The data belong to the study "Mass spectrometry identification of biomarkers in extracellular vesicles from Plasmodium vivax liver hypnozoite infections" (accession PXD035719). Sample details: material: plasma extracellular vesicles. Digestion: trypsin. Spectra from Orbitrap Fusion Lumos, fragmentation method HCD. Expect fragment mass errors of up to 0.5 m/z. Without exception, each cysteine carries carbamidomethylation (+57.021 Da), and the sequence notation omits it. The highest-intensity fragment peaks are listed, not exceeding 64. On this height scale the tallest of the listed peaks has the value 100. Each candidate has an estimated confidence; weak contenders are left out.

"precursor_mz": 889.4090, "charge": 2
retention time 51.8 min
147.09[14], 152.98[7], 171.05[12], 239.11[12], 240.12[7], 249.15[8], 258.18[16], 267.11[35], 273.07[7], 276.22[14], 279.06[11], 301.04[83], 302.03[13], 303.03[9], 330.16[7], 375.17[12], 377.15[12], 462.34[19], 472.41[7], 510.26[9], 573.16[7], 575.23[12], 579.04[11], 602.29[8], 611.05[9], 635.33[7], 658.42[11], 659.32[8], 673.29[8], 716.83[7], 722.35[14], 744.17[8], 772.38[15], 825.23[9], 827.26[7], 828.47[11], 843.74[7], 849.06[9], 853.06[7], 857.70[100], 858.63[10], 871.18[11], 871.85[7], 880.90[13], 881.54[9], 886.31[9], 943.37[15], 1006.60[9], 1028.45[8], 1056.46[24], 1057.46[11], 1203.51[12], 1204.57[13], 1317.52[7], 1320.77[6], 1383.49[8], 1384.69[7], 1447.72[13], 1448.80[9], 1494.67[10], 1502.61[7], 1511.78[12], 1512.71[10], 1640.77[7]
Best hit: HEQDM[Dioxidation]VNGIM[Oxidation]LSVEK (90%)
Modified residues: dioxidation on M5 and oxidation on M10
Molecular formula: C72H120N20O28S2
Theoretical neutral mass: 1776.8022 Da
Precursor mass error: +0.7 ppm
Matched intensity: 42%
Bonds covered: 13 of 14
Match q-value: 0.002
Residues the ladder does not order: Q3-D4
Peak labels:
147.09[14] y1, 152.98[7] none, 171.05[12] none, 239.11[12] a2, 240.12[7] none, 249.15[8] b2-H2O, 258.18[16] y2-H2O, 267.11[35] b2, 273.07[7] none, 276.22[14] y2, 279.06[11] none, 301.04[83] none, 302.03[13] none, 303.03[9] none, 330.16[7] none, 375.17[12] y3, 377.15[12] b3-H2O, 462.34[19] y4, 472.41[7] b8^2, 510.26[9] b4, 573.16[7] none, 575.23[12] y5, 579.04[11] none, 602.29[8] b10^2, 611.05[9] none, 635.33[7] none, 658.42[11] none, 659.32[8] none, 673.29[8] b5, 716.83[7] none, 722.35[14] y6, 744.17[8] none, 772.38[15] b6, 825.23[9] none, 827.26[7] none, 828.47[11] none, 843.74[7] none, 849.06[9] none, 853.06[7] none, 857.70[100] none, 858.63[10] none, 871.18[11] none, 871.85[7] none, 880.90[13] none, 881.54[9] none, 886.31[9] b7, 943.37[15] b8, 1006.60[9] y9, 1028.45[8] a9, 1056.46[24] b9, 1057.46[11] b9 13C, 1203.51[12] b10, 1204.57[13] none, 1317.52[7] none, 1320.77[6] none, 1383.49[8] none, 1384.69[7] none, 1447.72[13] none, 1448.80[9] none, 1494.67[10] y13-NH3, 1502.61[7] b13, 1511.78[12] y13, 1512.71[10] y13 13C, 1640.77[7] y14